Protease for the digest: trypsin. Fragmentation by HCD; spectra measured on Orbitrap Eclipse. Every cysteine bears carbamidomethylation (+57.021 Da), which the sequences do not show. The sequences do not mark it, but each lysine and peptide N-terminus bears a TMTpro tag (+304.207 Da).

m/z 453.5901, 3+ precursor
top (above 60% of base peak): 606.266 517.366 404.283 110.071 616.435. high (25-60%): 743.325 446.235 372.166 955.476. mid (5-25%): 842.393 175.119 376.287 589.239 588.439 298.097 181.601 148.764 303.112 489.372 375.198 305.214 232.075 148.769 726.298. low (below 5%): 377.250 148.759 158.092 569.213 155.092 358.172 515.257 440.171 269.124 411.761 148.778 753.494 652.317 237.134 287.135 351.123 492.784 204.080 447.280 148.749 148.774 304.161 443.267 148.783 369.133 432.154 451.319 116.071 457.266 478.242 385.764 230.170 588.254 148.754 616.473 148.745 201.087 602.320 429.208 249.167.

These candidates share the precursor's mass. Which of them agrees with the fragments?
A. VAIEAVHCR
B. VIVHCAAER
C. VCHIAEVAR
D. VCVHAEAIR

B = VIVHCAAER. Compare the matched b and y ions: 4 for A, 17 for B, 4 for C and 4 for D.

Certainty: 99%
Peak assignments:
| m/z | ion |
|---|---|
| 175.119 | y1 |
| 304.161 | y2 |
| 375.198 | y3 |
| 446.235 | y4 |
| 606.266 | y5 |
| 743.325 | y6 |
| 372.166 | y6++ |
| 842.393 | y7 |
| 955.476 | y8 |
| 478.242 | y8++ |
| 404.283 | b1 |
| 517.366 | b2 |
| 616.435 | b3 |
| 753.494 | b4 |
| 377.250 | b4++ |
| 457.266 | b5++ |
| 492.784 | b6++ |
| 158.092 | y1-NH3 |
| 287.135 | y2-NH3 |
| 358.172 | y3-NH3 |
| 429.208 | y4-NH3 |
| 588.254 | y5-H2O |
| 589.239 | y5-NH3 |
| 726.298 | y6-NH3 |
| 376.287 | a1 |
| 489.372 | a2 |
| 588.439 | a3 |
| 201.087 | int(AE) |
| 204.080 | int(CA-CO) |
| 232.075 | int(CA) |
| 237.134 | int(VH) |
| 298.097 | int(HC) |
| 303.112 | int(CAA) |
| 369.133 | int(HCA) |
| 432.154 | int(CAAE) |
| 440.171 | int(HCAA) |
| 110.071 | immonium H |
| 305.214 | tag ion |